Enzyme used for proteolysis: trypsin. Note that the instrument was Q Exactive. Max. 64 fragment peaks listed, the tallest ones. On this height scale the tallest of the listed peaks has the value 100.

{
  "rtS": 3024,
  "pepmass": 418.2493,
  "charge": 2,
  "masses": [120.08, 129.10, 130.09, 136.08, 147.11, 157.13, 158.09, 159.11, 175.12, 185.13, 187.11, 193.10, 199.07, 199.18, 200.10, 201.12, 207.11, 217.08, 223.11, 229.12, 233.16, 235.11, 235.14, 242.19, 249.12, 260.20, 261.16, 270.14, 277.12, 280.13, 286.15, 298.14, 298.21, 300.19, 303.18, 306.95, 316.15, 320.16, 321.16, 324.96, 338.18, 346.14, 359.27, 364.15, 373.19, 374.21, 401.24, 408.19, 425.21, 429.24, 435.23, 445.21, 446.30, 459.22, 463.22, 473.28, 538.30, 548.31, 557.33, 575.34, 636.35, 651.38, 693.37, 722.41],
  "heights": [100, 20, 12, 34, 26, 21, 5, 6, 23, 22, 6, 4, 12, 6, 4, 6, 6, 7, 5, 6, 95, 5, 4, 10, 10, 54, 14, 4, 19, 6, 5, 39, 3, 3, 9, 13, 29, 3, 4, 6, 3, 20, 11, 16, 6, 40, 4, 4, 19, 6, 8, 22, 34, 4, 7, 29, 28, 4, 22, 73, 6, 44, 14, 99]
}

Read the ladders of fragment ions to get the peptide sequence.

The precursor has m/z 418.2493 and charge 2+, which gives a neutral mass of 834.484 Da.

y fragments, read from the C-terminus, starting with one water and one proton (19.018):
y1 147.11: +128.09 = K
y2 260.20: +113.09 = L/I
y3 359.27: +99.07 = V
y4 446.30: +87.03 = S
y5 575.34: +129.04 = E
y6 722.41: +147.07 = F
MH+ exceeds the last y ion by 113.08, corresponding to L/I

LFESVLK is the matched peptide, and its calculated mass is 834.485 Da. Caveat: nothing in these steps tells L from I.

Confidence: 0.99
Peak identities: y_1 at 147.11 | y_2 at 260.20 | y_3 at 359.27 | y_4 at 446.30 | y_5 at 575.34 | y_6 at 722.41 | b_2 at 261.16 | y_1-H2O at 129.10 | y_1-NH3 at 130.09 | y_2-H2O at 242.19 | y_5-H2O at 557.33 | b_4-H2O at 459.22 | a_2 at 233.16 | SV-CO internal at 159.11 | SV internal at 187.11 | ES-H2O internal at 199.07 | ES internal at 217.08 | FE-CO internal at 249.12 | FE internal at 277.12 | ESV-H2O internal at 298.14 | SVL internal at 300.19 | ESV internal at 316.15 | FES-H2O internal at 346.14 | FES internal at 364.15 | ESVL internal at 429.24 | FESV internal at 463.22 | immonium F at 120.08